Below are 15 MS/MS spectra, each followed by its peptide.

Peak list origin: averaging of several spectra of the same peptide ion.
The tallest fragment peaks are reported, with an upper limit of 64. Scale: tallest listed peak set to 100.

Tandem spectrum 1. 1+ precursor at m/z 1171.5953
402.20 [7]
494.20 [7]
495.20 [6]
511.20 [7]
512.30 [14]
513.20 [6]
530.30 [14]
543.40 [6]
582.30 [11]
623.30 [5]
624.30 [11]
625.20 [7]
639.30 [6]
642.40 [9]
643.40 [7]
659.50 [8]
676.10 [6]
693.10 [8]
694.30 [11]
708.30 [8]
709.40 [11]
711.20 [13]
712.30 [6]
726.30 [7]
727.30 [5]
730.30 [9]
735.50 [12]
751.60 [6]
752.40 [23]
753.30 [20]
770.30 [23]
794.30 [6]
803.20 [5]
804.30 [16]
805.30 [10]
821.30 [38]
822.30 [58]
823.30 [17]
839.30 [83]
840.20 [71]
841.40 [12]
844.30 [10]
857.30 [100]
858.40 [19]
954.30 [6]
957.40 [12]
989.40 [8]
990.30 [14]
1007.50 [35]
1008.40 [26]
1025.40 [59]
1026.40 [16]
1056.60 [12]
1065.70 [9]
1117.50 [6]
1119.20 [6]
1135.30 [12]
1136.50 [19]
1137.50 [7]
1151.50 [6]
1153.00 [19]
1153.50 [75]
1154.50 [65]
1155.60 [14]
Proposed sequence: LTLNAEQSPAQ (confidence 0.99)
Taxon: Escherichia coli | Residues whose order the peaks leave open: L1-T2, A5-E6, P9-A10
Peak assignments:
y5-18 512.30
y5-18 M+1 513.20
y5 530.30
b6-18 624.30
b6 642.40
y7 730.30
b7-18 752.40
b7 770.30
b8-18 839.30
y8 844.30
b8 857.30
b8 M+1 858.40
y9 957.40
b10-18 1007.50
b10-18 M+1 1008.40
b10 1025.40
b10 M+1 1026.40
precursor-18 1153.50

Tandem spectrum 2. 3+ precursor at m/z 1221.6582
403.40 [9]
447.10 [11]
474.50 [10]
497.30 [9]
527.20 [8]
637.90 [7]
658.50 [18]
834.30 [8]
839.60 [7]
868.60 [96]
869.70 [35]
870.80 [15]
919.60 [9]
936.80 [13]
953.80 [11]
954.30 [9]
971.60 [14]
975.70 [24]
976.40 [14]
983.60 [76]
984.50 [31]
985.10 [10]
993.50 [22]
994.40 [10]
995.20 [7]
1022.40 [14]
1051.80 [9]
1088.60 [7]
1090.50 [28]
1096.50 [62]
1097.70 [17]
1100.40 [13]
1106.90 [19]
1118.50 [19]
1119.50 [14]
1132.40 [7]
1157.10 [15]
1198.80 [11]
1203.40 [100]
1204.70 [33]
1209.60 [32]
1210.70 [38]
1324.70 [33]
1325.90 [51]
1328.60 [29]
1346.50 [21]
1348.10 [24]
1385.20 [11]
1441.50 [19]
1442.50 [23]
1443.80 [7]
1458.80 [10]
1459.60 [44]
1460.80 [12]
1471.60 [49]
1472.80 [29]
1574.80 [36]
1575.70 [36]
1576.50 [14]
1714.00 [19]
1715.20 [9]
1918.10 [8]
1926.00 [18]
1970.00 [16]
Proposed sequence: IDPALAAEILTLPSVNEMAELFDIIDPIAIAEVR (confidence 0.90)
Taxon: Escherichia coli | Residues whose order the peaks leave open: I1-E8, T11-A19, E20-L21, P27-I28, A29-A31, E32-R34
Peak assignments:
y3 403.40
y6 658.50
y8 868.60
y8 M+1 869.70
b19^2 975.70
y9 983.60
y9 M+1 984.50
b11-18 1090.50
y10 or b21^2 1096.50
y11 1209.60
y12 1324.70
y24^2 1328.60
y25^2 1385.20
y26^2 1441.50
y13 1471.60
y15 1714.00
y15 M+1 1715.20

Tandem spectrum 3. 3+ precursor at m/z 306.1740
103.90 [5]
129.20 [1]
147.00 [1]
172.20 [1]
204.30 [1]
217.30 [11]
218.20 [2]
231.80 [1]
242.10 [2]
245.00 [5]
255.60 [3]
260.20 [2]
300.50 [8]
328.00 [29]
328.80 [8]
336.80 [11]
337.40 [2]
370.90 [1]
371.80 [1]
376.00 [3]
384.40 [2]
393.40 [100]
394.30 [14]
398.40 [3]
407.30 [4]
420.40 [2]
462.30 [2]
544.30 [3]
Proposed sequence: MLQHFIK (confidence 0.99)
Taxon: Escherichia coli | Residues whose order the peaks leave open: F5-K7
Peak assignments:
a2 217.30
y2-18 242.10
b2 245.00
b4^2 255.60
precursor-18^3 300.50
y5^2 336.80
y6^2 393.40
y3 407.30
y4 544.30

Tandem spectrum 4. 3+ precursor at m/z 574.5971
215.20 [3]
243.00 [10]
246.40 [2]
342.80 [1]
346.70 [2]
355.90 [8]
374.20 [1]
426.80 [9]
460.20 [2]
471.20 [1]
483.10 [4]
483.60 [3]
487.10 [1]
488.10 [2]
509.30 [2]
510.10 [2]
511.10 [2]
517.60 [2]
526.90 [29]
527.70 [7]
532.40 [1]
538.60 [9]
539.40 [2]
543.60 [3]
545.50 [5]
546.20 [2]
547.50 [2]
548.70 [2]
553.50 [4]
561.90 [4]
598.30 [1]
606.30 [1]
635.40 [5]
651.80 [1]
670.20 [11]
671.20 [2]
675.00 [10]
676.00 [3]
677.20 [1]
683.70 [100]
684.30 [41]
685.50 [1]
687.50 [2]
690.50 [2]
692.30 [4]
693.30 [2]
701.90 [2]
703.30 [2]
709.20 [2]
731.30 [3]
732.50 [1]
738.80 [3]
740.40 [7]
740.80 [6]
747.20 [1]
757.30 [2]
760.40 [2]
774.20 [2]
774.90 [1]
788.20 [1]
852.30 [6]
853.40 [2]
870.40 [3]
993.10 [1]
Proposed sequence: IEIPGC(+57.02)SLC(+57.02)M(+15.99)GNQAR (confidence 0.99)
Taxon: Escherichia coli | Residues whose order the peaks leave open: I1-E2, G5-C6, M10-Q13, A14-R15
Peak assignments:
a2 215.20
b2 243.00
y7^2 or b8-18^2 426.80
y8^2 483.10
y9^2 526.90
y11^2 635.40
b6 670.20
b6 M+1 671.20
b12^2 or y12-18^2 675.00
y12^2 683.70
y6 692.30
y6 M+1 693.30
y13-18^2 731.30
b13^2 738.80
y13^2 740.40
b7 757.30
y7 852.30
y7 M+1 853.40
b8 870.40

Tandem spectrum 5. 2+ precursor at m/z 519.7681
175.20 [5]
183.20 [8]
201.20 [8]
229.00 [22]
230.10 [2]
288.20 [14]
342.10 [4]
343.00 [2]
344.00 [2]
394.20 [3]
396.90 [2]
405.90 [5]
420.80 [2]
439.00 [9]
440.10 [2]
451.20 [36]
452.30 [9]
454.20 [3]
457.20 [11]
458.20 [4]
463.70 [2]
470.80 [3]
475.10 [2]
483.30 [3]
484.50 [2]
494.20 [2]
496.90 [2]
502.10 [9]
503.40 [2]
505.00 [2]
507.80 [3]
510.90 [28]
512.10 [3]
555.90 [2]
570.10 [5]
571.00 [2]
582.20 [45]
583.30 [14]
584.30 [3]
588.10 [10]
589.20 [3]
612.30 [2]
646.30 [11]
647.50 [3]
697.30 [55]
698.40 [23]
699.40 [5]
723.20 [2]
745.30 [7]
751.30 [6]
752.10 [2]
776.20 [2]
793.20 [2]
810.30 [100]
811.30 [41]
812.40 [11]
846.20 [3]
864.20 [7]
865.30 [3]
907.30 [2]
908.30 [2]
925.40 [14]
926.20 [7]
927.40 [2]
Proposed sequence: LDLDMYLR (confidence 0.99)
Residues whose order the peaks leave open: none
Peak assignments:
y1 175.20
a2 201.20
b2 229.00
y2 288.20
b3 342.10
y6^2 405.90
b4-18 439.00
b4-18 M+1 440.10
y3 451.20
y3 M+1 452.30
b4 457.20
b4 M+1 458.20
precursor-18^2 510.90
b5-18 570.10
b5-18 M+1 571.00
y4 582.20
y4 M+1 583.30
b5 588.10
b5 M+1 589.20
y5 697.30
y5 M+1 698.40
b6 751.30
y6 810.30
y6 M+1 811.30
b7 864.20
b7 M+1 865.30
y7 925.40

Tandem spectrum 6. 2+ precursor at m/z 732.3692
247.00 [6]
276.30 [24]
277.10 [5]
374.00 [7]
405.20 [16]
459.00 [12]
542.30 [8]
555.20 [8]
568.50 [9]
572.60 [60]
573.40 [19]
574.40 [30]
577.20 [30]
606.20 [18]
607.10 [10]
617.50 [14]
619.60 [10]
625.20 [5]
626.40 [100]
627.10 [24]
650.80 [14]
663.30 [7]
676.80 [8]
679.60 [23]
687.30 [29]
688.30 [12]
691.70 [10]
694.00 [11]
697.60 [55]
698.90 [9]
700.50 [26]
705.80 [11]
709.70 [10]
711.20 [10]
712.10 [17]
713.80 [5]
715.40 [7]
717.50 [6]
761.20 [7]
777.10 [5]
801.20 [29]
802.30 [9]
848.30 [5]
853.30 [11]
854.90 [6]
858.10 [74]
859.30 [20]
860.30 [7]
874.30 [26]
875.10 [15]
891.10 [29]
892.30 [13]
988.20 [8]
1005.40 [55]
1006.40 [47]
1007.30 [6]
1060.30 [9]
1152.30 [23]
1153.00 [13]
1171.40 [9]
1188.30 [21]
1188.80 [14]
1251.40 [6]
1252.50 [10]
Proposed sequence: LVVM(+15.99)FGNNPAETR (confidence 0.99)
Residues whose order the peaks leave open: L1-V2, N8-A10, T12-R13
Peak assignments:
y3 405.20
b4 or y4-17 459.00
y5-18 555.20
y10^2 577.20
b5 606.20
y11^2 626.40
b6 663.30
y6 687.30
y6 M+1 688.30
b7 777.10
y7 801.20
y7 M+1 802.30
y8 858.10
b8-17 874.30
y9 1005.40
y10 1152.30
b11-17 1171.40
b11 1188.30
y11 1251.40

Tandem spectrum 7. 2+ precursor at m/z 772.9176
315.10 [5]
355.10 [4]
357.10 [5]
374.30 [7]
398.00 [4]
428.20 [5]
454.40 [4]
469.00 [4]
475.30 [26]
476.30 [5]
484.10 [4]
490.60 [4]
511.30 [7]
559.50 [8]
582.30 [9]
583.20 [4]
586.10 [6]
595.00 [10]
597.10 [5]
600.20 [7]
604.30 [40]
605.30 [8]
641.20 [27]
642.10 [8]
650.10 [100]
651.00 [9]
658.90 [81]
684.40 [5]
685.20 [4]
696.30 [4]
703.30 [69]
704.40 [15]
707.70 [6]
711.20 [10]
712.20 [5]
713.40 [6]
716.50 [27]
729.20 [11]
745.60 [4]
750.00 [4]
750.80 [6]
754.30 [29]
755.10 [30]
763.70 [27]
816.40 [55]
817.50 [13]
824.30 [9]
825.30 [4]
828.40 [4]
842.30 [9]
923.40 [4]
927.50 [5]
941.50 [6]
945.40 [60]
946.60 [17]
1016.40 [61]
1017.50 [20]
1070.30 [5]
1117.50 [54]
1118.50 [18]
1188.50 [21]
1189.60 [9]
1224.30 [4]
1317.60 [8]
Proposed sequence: IDQATAEIVETAKR (confidence 0.99)
Taxon: Escherichia coli | Residues whose order the peaks leave open: T11-R14
Peak assignments:
b4 428.20
y4 475.30
y4 M+1 476.30
y10^2 559.50
b6-18 582.30
y11^2 595.00
b6 600.20
y5 604.30
y5 M+1 605.30
y12^2 658.90
y6 703.30
y6 M+1 704.40
b7-18 711.20
y13^2 716.50
b7 729.20
precursor-18^2 763.70
y7 816.40
y7 M+1 817.50
b8-18 824.30
b8 842.30
b9-18 923.40
y8-18 927.50
b9 941.50
y8 945.40
y8 M+1 946.60
y9 1016.40
y9 M+1 1017.50
b10 1070.30
y10 1117.50
y10 M+1 1118.50
y11 1188.50
y11 M+1 1189.60

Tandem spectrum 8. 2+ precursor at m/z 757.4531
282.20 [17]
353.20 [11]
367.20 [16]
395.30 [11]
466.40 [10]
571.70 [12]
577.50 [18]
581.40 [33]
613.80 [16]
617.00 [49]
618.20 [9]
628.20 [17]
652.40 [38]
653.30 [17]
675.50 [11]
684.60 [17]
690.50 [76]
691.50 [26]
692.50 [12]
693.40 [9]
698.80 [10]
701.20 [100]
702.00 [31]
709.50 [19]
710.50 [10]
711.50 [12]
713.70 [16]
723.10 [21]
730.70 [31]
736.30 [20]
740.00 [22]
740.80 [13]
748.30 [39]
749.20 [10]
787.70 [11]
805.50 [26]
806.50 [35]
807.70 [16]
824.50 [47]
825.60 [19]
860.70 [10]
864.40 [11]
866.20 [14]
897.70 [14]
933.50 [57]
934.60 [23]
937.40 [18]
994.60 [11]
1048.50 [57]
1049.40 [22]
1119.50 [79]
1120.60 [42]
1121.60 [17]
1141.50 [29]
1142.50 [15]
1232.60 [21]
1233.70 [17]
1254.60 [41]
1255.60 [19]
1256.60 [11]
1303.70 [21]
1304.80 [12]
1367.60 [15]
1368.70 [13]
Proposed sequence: LPAIADKDIGFILK (confidence 0.99)
Taxon: Escherichia coli | Residues whose order the peaks leave open: none
Peak assignments:
b3 282.20
a4 367.20
b4 395.30
b5 466.40
y5 577.50
b6 581.40
y11^2 617.00
y12^2 652.40
y6 690.50
y6 M+1 691.50
y13^2 701.20
b7 709.50
b7 M+1 710.50
precursor-18^2 748.30
y7 805.50
b8 824.50
b8 M+1 825.60
y8 933.50
y8 M+1 934.60
b9 937.40
b10 994.60
y9 1048.50
y9 M+1 1049.40
y10 1119.50
y10 M+1 1120.60
b11 1141.50
b11 M+1 1142.50
y11 1232.60
y11 M+1 1233.70
b12 1254.60
b12 M+1 1255.60
y12 1303.70
y12 M+1 1304.80
b13 1367.60
b13 M+1 1368.70

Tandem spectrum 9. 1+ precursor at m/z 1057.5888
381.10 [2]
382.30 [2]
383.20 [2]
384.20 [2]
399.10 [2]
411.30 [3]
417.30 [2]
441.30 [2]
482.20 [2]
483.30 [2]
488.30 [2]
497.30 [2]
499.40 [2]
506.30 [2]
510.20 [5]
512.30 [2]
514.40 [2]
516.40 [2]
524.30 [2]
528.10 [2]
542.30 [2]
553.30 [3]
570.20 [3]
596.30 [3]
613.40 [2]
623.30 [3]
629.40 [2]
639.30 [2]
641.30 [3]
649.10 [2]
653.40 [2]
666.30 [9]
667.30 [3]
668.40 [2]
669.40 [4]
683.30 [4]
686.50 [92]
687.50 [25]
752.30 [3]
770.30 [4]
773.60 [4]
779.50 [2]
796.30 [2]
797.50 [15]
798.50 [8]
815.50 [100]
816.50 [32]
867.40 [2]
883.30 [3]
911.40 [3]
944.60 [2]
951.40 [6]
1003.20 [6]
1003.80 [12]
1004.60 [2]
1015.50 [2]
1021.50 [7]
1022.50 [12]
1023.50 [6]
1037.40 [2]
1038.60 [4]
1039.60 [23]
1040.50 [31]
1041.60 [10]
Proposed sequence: LEEGLVELR (confidence 0.99)
Taxon: Escherichia coli | Residues whose order the peaks leave open: L1-E2, G4-R9
Peak assignments:
y6 686.50
y6 M+1 687.50
y7-18 797.50
y7-18 M+1 798.50
y7 815.50
y7 M+1 816.50
precursor-18 1039.60
precursor-17 1040.50

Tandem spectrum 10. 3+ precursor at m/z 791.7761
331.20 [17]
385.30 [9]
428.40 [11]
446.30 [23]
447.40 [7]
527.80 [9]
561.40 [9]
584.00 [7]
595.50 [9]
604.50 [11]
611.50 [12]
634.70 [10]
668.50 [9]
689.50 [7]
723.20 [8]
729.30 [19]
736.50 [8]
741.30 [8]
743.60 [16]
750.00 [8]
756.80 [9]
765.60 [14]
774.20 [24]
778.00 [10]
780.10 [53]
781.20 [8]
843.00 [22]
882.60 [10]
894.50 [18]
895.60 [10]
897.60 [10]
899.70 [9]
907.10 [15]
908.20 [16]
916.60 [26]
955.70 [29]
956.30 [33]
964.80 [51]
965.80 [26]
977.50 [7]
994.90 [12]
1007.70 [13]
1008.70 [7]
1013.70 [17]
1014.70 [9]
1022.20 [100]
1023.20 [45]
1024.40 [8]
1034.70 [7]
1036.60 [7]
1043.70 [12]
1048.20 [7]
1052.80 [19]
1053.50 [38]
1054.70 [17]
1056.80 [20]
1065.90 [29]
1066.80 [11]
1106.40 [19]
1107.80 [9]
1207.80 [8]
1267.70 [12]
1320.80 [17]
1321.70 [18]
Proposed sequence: IRDIIGPELVTLHNLKDDSPK (confidence 0.99)
Taxon: Escherichia coli | Residues whose order the peaks leave open: I1-R2, N14-L15, P20-K21
Peak assignments:
y3 331.20
b3 385.30
y4 446.30
y4 M+1 447.40
y5 561.40
y10^2 584.00
b11-18^2 595.50
b11^2 604.50
b5 611.50
b6 668.50
y6 689.50
b13^2 729.30
b7 765.60
b15^2 843.00
b8 894.50
b8 M+1 895.60
b16^2 907.10
y8 916.60
b17-18^2 955.70
b17^2 964.80
b9 1007.70
b9 M+1 1008.70
b18^2 1022.20
y9-17 1036.60
y19-18^2 1043.70
y19^2 1052.80
y9 1053.50
y9 M+1 1054.70
b19-18^2 1056.80
b19^2 1065.90
b11 1207.80
y11 1267.70
b12 1320.80

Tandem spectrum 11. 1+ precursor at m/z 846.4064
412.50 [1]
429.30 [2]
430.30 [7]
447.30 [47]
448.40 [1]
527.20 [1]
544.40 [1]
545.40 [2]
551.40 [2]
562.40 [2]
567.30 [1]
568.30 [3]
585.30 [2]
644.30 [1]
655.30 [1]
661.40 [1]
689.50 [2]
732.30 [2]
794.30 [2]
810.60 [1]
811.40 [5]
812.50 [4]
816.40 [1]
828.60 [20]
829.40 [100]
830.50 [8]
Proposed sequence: NAVDNASR (confidence 0.99)
Taxon: Escherichia coli | Residues whose order the peaks leave open: N1-V3, N5-A6, S7-R8
Peak assignments:
y4 447.30
y4 M+1 448.40
y5 562.40
b6 585.30
precursor-18 828.60
precursor-17 829.40

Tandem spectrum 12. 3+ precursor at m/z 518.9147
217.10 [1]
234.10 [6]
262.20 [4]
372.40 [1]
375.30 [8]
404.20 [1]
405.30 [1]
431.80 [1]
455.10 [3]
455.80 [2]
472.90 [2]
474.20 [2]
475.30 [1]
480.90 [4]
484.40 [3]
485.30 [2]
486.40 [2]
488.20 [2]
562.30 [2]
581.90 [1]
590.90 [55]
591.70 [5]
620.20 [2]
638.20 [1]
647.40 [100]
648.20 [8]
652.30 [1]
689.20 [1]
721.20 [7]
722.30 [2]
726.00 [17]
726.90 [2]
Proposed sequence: NFIGQADNADHPQK (confidence 0.90)
Taxon: Escherichia coli | Residues whose order the peaks leave open: G4-K14
Peak assignments:
a2 234.10
b2 262.20
b3 375.30
y11^2 590.90
y12^2 647.40
y13^2 721.20

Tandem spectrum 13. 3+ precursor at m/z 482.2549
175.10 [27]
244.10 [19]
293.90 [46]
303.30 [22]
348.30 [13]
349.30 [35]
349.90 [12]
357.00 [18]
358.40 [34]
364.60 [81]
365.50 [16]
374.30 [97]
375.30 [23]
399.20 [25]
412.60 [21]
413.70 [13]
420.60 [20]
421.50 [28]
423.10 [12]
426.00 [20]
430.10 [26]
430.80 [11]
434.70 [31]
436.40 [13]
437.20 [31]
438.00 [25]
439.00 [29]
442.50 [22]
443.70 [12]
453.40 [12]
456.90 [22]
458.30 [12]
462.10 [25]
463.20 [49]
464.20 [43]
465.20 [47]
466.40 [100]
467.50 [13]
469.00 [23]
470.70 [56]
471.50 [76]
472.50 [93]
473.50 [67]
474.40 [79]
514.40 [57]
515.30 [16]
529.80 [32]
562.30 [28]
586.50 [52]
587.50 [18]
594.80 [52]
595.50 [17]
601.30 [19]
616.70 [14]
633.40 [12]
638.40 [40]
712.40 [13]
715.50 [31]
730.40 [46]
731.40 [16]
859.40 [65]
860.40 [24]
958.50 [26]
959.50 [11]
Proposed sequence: GRGQDSEEVIAKR (confidence 0.99)
Taxon: Escherichia coli | Residues whose order the peaks leave open: G1-R2, G3-Q4
Peak assignments:
y1 175.10
y5^2 293.90
y2 303.30
y6^2 358.40
y3 374.30
y3 M+1 375.30
b4 399.20
y7^2 423.10
b8^2 430.10
y8^2 466.40
b5 514.40
b5 M+1 515.30
y5 586.50
y5 M+1 587.50
b6 601.30
y11^2 616.70
b7-18 712.40
y6 715.50
b7 730.40
b7 M+1 731.40
b8 859.40
b8 M+1 860.40
b9 958.50
b9 M+1 959.50

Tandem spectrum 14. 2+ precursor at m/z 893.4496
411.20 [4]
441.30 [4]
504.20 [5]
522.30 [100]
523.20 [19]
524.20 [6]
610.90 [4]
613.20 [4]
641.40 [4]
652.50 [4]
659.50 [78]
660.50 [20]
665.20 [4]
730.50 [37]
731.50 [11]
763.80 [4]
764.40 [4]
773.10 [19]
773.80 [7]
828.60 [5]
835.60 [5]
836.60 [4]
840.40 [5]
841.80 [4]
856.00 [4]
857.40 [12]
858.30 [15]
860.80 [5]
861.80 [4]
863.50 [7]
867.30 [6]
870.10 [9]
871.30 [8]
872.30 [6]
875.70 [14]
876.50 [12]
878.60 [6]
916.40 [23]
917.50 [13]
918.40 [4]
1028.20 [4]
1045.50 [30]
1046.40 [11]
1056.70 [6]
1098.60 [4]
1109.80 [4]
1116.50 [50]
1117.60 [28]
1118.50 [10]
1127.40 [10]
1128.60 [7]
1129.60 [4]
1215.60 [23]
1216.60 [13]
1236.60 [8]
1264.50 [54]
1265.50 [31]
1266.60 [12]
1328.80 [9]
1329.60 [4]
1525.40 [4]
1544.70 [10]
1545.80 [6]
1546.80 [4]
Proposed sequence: IQSELVAEWAHPYSR (confidence 0.99)
Taxon: Escherichia coli | Residues whose order the peaks leave open: I1-Q2, S3-E4, P12-R15
Peak assignments:
b4-17 441.30
y4-18 504.20
y4 522.30
y4 M+1 523.20
y5-18 641.40
b6-18 652.50
y5 659.50
y5 M+1 660.50
y6 730.50
y6 M+1 731.50
y13^2 773.10
y7 916.40
y7 M+1 917.50
y8 1045.50
y8 M+1 1046.40
y9-18 1098.60
y9 1116.50
y9 M+1 1117.60
y10 1215.60
y10 M+1 1216.60
a11 1236.60
b11 1264.50
b11 M+1 1265.50
y11 1328.80
y13 1544.70
y13 M+1 1545.80

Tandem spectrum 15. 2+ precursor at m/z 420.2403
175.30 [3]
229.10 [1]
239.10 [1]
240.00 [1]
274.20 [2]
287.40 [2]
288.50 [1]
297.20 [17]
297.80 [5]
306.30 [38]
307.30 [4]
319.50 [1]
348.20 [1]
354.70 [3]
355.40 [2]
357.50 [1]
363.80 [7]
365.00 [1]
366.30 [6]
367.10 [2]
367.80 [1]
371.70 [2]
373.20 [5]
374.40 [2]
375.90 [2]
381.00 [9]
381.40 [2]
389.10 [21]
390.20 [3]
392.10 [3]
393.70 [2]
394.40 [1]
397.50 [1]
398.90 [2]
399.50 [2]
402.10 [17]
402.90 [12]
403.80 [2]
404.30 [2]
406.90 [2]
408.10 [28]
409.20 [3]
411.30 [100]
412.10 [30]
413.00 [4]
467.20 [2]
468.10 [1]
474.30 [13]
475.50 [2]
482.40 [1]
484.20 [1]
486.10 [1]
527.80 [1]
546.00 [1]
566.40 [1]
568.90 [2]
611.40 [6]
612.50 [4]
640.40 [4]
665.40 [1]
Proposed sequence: LDHTVVR (confidence 0.99)
Taxon: Escherichia coli | Residues whose order the peaks leave open: none
Peak assignments:
y1 175.30
y5-18^2 297.20
y5^2 306.30
y6^2 363.80
b3 366.30
b3 M+1 367.10
y3 373.20
y3 M+1 374.40
precursor-18^2 411.30
y4 474.30
y5 611.40

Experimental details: The sample was prepared from Escherichia coli. Fragmentation method: CID. Expect fragment mass errors of up to 0.5 m/z.